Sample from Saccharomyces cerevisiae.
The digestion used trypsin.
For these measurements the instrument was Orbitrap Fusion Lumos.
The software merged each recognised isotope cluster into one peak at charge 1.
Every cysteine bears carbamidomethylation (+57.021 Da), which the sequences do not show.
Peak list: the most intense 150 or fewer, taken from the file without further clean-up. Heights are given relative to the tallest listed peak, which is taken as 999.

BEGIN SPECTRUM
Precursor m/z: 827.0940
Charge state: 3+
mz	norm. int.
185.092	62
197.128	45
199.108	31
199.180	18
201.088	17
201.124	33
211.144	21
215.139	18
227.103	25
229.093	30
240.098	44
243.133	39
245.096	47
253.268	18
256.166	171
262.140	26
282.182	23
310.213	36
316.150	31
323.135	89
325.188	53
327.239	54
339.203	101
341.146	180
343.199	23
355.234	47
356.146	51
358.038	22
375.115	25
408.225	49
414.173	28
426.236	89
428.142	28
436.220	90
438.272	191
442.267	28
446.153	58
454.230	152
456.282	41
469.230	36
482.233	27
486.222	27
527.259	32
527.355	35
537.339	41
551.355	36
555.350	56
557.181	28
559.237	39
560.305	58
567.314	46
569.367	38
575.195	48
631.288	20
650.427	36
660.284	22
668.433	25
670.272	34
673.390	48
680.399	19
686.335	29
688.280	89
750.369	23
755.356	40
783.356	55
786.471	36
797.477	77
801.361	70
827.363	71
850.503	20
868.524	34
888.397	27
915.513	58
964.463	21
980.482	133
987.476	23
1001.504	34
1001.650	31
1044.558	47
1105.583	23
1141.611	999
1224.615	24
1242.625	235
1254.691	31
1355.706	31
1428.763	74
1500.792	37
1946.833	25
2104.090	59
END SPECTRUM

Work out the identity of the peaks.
[(1141.611, "y10"), (341.146, "b3"), (454.230, "b4"), (980.482, "b9"), (436.220, "b4-H2O"), (426.236, "a4"), (323.135, "b3-H2O"), (1428.763, "y13"), (915.513, "y8"), (560.305, "y5"), (325.188, "QTI-H2O internal"), (356.146, "PEE internal"), (673.390, "y6"), (1044.558, "y9"), (567.314, "b5"), (197.128, "TI-H2O internal"), (240.098, "b2"), (456.282, "QTIL internal"), (243.133, "EL internal"), (469.230, "LPEE internal"), (786.471, "y7"), (201.124, "SL internal"), (199.108, "PE-CO internal"), (1254.691, "y11"), (229.093, "NN internal"), (414.173, "NNNA internal"), (442.267, "TILN internal"), (262.140, "y2"), (227.103, "PE internal"), (343.199, "QTI internal"), (211.144, "LP internal"), (215.139, "TI internal")]

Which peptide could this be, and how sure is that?
[-17.0265]-QQTILNNNAASSLPEELLNALDK, 0.99